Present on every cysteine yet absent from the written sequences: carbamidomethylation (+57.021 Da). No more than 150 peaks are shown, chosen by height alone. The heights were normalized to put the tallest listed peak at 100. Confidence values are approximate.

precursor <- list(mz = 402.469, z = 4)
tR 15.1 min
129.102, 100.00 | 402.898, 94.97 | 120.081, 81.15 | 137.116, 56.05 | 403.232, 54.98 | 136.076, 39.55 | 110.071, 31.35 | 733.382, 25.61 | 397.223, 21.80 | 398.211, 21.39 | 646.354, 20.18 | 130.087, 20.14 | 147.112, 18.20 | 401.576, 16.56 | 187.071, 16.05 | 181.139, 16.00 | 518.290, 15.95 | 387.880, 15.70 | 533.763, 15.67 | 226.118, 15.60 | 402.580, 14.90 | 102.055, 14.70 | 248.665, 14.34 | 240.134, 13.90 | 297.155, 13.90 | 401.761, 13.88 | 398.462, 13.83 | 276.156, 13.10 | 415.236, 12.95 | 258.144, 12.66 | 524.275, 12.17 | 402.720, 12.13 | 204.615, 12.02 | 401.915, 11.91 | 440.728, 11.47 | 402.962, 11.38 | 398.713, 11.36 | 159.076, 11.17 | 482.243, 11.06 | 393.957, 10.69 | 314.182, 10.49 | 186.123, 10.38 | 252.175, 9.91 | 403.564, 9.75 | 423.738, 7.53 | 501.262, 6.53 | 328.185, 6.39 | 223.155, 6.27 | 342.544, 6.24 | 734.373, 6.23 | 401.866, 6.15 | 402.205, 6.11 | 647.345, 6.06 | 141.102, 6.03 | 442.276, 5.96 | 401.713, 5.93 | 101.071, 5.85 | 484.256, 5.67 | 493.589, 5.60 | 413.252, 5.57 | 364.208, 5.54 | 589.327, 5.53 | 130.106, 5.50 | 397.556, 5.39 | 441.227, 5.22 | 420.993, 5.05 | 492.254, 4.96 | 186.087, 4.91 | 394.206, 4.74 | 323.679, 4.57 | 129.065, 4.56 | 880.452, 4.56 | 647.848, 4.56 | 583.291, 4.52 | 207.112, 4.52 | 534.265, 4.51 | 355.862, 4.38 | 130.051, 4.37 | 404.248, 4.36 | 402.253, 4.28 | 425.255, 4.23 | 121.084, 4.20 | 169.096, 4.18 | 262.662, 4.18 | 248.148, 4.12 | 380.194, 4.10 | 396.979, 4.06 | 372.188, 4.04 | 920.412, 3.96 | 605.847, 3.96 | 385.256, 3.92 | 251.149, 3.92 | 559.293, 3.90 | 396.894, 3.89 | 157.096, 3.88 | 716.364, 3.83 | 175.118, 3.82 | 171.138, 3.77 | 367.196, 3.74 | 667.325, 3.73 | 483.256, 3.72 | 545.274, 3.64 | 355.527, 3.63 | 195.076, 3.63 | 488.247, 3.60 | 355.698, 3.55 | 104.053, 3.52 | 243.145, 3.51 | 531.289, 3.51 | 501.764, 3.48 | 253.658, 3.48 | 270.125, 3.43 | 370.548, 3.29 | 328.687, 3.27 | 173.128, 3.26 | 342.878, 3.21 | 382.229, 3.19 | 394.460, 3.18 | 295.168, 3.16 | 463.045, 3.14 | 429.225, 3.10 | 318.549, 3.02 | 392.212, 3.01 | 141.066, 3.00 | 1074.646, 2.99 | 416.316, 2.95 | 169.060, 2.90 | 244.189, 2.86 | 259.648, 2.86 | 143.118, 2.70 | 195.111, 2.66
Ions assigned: 147.112 -> y1 +K | 276.156 -> y2 +E | 404.248 -> y3 +K | 518.290 -> y4 +N | 259.648 -> y4^2 | 589.327 -> y5 +A | 295.168 -> y5^2 | 646.354 -> y6 +G | 323.679 -> y6^2 | 733.382 -> y7 +S | 367.196 -> y7^2 | 880.452 -> y8 +F | 440.728 -> y8^2 | 533.763 -> y10^2 +GE | 583.291 -> y11^2 +V | 647.345 -> y12^2 +K | 493.589 -> y14^3 +GQ | 186.123 -> b2 +KG | 314.182 -> b3 +Q | 442.276 -> b4 +K | 364.208 -> b7^2 +VGE | 243.145 -> b7^3 | 129.102 -> y1-18 | 130.087 -> y1-17 | 258.144 -> y2-18 | 501.262 -> y4-17 | 716.364 -> y7-17 | 169.096 -> b2-17 | 297.155 -> b3-17 | 425.255 -> b4-17 | 262.662 -> b5-17^2 | 355.698 -> b7-17^2 | 429.225 -> b8-17^2 | 398.211 -> precursor-17^4 | 372.188 -> int. NKE | 413.252 -> int. GQKV | 101.071 -> Imm-Q | 102.055 -> Imm-E | 120.081 -> Imm-F | 121.084 -> Imm-F M+1 | 130.106 -> y1-18 M+1 | 398.462 -> precursor-17^4 M+1 | 398.713 -> precursor-17^4 M+2 | 441.227 -> y8^2 M+1 | 534.265 -> y10^2 M+1 | 647.848 -> y12^2 M+1
Match: KGQKVGEFSGANKEK - 0.99
Modified residues: none | Monoisotopic mass: 1605.8475 Da | Intensity explained: 41% | Bond coverage: 13 of 14 | Source protein: Thioredoxin (TXN, P10599) | Protein positions: 82-96 | Organism: Homo sapiens | Order not shown by the fragments: G6-E7

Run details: The sample was taken from Homo sapiens. Recorded for this sample: material: cell lysate; method: SILAC, Q Exactive; silac pair: MCF-10A vs MCF-7. The digesting enzyme was trypsin. The data were collected using HCD fragmentation.